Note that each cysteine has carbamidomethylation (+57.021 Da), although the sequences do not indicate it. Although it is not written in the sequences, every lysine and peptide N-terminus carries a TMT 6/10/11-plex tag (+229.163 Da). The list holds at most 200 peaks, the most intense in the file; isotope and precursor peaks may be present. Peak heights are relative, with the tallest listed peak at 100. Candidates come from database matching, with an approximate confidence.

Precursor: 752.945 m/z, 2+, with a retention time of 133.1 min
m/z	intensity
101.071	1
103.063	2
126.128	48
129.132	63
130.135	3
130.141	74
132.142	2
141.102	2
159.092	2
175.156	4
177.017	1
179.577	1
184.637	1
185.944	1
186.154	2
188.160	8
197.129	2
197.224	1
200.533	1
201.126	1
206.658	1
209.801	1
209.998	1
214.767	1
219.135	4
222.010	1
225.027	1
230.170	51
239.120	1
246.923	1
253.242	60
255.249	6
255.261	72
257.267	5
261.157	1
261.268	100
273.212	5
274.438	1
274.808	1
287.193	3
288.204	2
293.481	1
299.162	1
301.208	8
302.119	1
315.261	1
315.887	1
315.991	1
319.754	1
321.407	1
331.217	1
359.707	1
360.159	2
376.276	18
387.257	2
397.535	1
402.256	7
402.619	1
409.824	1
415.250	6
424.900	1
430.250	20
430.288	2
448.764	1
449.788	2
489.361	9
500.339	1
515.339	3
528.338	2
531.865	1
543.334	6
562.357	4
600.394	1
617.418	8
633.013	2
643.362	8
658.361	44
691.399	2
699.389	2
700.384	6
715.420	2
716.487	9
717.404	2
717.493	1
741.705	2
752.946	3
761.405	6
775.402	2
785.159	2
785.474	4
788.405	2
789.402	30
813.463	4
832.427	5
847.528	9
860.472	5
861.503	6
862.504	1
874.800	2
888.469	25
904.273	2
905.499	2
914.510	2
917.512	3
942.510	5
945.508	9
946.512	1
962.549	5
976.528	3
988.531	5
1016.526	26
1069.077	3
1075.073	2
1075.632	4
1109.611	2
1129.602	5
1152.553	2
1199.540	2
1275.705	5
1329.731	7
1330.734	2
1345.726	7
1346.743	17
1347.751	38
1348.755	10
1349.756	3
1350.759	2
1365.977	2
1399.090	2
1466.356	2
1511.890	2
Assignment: AEIDMVQIK 0.99
Modified residues: only the fixed ones; Calculated monoisotopic mass: 1503.8736 Da; Matched intensity: 49%; Bond coverage: 8 of 8; Source protein: Annexin (MGAL_10B030904, A0A8B6CGX2); Protein positions: 191-199; Protein's organism: Mytilus galloprovincialis; Order not fixed by the main ion series: none
Assigned peaks: 130.141 (tag reporter); 129.132 (tag reporter); 230.170 (whole tag); 126.128 (tag reporter); 658.361 (b4); 789.402 (b5); 1016.526 (b7); 888.469 (b6); 430.250 (b2); 376.276 (y1); 489.361 (y2); 716.487 (y4); 847.528 (y5); 301.208 (b1); 617.418 (y3); 402.256 (a2); 761.405 (a5); 543.334 (b3); 273.212 (a1); 860.472 (a6); 962.549 (y6); 988.531 (a7); 1075.632 (y7); 130.135 (tag reporter); 752.946 (parent(2+)); 515.339 (a3); 360.159 (int IDM); 101.071 (Q immonium); 600.394 (y3-NH3); 717.493 (y4 isotope)

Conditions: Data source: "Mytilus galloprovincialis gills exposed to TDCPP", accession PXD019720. The sample was obtained from Mytilus galloprovincialis. Experimental condition: run type: fraction series; material: gills; mixed conditions: control, solvent control (acetone) and TDCPP 10 µg/L at 7 and 28 days; extract: high pH reversed-phase peptide fraction; fraction: fraction 4. Peptides were generated by digestion with trypsin. Instrument = LTQ Orbitrap Elite.